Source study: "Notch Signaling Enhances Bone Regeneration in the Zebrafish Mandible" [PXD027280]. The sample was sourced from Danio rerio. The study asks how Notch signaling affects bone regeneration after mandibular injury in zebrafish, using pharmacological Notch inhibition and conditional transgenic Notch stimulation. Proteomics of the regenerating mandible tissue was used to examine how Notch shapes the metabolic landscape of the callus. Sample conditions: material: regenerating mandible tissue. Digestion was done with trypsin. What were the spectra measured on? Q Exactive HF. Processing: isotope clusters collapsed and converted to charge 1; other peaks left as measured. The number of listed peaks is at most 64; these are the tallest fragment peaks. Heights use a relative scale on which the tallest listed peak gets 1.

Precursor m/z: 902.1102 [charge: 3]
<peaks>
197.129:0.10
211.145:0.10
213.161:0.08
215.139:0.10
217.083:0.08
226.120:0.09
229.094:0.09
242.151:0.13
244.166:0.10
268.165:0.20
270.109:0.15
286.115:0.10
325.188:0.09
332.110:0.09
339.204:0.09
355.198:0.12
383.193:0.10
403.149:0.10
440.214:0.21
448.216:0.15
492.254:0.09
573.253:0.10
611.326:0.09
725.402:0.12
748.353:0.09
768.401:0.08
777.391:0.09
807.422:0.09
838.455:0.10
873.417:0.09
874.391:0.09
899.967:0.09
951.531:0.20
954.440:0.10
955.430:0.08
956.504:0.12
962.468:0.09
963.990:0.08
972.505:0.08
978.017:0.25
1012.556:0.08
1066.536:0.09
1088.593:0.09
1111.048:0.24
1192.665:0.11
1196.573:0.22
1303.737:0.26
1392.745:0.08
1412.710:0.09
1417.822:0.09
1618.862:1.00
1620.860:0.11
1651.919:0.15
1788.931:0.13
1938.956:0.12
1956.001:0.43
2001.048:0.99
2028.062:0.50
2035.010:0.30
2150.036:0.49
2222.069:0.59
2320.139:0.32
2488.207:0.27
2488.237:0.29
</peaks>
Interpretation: AVASEDMPDGLPEAEQLLNLHDALR - 90%
Molecular formula: C115H186N32O41S | Calculated monoisotopic mass: 2703.3174 Da | Precursor mass error: -3.2 ppm | Share of listed intensity explained: 36% | Cleavages seen: 10 of 24 | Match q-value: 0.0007 | Taxon: Danio rerio | Stretches of unproven order: A1-A3, S4-D6, P8-D9, G10-L11, P12-E13, A14-E15, Q16-L17, N19-L20, H21-R25
Marked peaks:
- 611.326: y5
- 838.455: y7
- 951.531: y8
- 1192.665: y10
- 1392.745: y12
- 1618.862: y14
- 1788.931: y16
- 2001.048: y18
- 1066.536: y19²⁺
- 242.151: b3
- 573.253: b6
- 1303.737: y11-H2O
- 440.214: b5-H2O
- 268.165: GLP internal
- 270.109: PDG internal
- 332.110: SED internal
- 383.193: PDGL internal
- 403.149: ASED internal